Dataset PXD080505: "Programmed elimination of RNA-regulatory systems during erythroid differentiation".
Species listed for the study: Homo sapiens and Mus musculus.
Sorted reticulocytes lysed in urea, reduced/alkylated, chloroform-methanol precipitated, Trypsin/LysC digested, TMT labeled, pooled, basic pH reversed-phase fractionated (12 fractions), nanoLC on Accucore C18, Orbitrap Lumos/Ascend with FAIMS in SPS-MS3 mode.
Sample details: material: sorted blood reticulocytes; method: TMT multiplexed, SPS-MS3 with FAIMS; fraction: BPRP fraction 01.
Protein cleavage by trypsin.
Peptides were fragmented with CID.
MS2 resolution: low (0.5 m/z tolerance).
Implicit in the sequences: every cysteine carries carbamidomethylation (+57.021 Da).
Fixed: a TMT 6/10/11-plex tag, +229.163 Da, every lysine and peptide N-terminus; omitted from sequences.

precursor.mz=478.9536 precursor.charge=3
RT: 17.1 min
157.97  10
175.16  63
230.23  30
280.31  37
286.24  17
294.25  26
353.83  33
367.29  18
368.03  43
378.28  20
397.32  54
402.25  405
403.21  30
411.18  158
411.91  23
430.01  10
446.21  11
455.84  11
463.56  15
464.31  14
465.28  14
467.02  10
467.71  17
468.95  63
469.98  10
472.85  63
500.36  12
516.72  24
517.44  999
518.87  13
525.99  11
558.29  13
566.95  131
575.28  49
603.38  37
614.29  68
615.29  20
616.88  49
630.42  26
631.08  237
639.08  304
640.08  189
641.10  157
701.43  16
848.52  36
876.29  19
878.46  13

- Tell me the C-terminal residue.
  It is arginine (R).

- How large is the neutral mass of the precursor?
  1433.839 Da, from (m/z − 1.00728) × 3.

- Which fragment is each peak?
  175.16	y1+ +R
402.25	y3+ +VQ
614.29	y5+ +PD
848.52	y7+ +FS
294.25	b1++ +K
368.03	b2++ +F
411.18	b3++ +S
566.95	b6++ +PDV
631.08	b7++ +Q
517.44	b5++ or y4+
403.21	y3+ 13C
615.29	y5+ 13C

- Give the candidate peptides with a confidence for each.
  KFSPDVQR - 0.99

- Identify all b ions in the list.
  b1, b2, b3, b6 and b7.